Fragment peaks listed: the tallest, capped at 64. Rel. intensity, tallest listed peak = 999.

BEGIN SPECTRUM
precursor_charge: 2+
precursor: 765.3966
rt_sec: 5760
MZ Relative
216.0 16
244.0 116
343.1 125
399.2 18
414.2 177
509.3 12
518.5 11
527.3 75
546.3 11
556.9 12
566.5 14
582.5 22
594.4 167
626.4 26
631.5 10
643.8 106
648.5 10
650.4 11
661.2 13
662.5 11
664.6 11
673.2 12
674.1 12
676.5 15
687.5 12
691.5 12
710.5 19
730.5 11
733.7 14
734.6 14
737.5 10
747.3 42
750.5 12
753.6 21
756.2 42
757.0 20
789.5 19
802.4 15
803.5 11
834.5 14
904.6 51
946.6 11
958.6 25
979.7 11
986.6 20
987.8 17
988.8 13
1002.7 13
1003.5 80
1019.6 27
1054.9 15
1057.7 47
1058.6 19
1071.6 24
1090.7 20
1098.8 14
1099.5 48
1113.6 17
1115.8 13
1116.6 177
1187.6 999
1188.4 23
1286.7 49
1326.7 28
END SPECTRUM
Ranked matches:
1) [Carbamidomethyl]-GEVPADDYVLPIGK 0.70
Neutral mass: 1528.779 Da
Annotation: 1187.6 y11, 414.2 y4, 1116.6 b10, 594.4 y11++, 343.1 b3, 244.0 b2, 643.8 y12++, 1003.5 b9, 527.3 y5, 904.6 y8, 1286.7 y12, 1099.5 b10-NH3, 1326.7 b12, 1019.6 y9, 1090.7 y10

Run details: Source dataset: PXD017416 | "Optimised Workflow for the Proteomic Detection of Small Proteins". The biological source of the sample is Bacillus subtilis subsp. subtilis str. 168. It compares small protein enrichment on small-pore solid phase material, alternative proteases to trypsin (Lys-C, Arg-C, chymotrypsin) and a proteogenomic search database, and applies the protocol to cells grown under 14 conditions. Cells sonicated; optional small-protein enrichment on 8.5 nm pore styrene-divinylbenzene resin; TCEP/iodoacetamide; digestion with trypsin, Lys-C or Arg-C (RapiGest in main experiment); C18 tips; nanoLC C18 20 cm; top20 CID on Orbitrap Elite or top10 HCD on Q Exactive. Experimental condition: strain: 168 trp+; material: cells; extract: trypsin digest; method: LTQ Orbitrap Elite, CID. Proteolysis was carried out with trypsin. MS/MS fragmentation: CID. Fragment tolerance: 0.5 m/z.